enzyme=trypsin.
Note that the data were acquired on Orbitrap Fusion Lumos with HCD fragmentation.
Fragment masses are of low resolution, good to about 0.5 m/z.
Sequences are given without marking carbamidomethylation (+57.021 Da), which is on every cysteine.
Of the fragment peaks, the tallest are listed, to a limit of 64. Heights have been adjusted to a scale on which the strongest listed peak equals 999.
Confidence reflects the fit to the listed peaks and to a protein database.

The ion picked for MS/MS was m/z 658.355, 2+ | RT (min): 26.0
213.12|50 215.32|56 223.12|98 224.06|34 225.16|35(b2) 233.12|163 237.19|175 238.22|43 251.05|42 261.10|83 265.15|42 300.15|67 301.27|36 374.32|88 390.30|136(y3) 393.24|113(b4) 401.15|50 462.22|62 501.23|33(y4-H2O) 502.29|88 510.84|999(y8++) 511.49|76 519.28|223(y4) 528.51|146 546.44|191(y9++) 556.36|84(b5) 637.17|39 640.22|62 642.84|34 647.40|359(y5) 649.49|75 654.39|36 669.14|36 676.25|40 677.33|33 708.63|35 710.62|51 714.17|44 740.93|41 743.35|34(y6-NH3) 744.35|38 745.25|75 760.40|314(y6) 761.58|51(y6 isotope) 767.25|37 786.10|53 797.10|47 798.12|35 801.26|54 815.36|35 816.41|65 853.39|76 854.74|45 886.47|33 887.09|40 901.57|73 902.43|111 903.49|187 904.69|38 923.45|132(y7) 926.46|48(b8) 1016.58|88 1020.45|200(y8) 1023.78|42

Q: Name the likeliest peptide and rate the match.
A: [Gln->pyro-Glu]-QLAPYLKESQR (0.99)

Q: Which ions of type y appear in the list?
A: y3, y4, y5, y6, y7, y8 and y9.

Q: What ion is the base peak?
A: The ion y8++ accounts for m/z 510.84: the last 8 residues (PYLKESQR), charge 2+.

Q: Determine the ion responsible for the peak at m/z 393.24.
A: Ion b4 is the peak at m/z 393.24: the first 4 residues (QLAP), charge 1+.

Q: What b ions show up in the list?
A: b2, b4, b5 and b8.